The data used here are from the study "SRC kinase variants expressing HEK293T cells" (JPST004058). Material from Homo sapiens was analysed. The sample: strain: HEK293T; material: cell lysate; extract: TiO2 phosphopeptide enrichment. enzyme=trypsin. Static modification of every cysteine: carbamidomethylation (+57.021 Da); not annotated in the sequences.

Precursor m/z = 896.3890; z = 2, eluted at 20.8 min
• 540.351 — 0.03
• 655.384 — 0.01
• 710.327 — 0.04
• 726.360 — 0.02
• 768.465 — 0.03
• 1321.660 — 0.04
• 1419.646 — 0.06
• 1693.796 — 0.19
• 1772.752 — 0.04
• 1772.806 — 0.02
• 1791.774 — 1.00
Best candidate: NEEPS(ph)EEEIDAPKPK [fairly confident, 90%]
PTMs: phosphorylation on S5 | Calculated mass: 1790.7612 Da | Share of listed intensity explained: 82% | Backbone bonds with an ion: 4 of 14 | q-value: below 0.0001 | Protein: Nucleolar RNA helicase 2 (DDX21, Q9NR30) | Residues: 117-131 | Protein's organism: Homo sapiens | Measured neutral mass: 1790.763 Da | Order taken from the database: N1-E3, P4-E8, A11-K15
Fragment ions:
• 540.351 — 0.03 [y_5+]
• 655.384 — 0.01 [y_6+]
• 710.327 — 0.04 [y_12++]
• 726.360 — 0.02 [unknown]
• 768.465 — 0.03 [y_7+]
• 1321.660 — 0.04 [y_12-H3PO4+]
• 1419.646 — 0.06 [y_12+]
• 1693.796 — 0.19 [unknown]
• 1772.752 — 0.04 [unknown]
• 1772.806 — 0.02 [unknown]
• 1791.774 — 1.00 [prec+]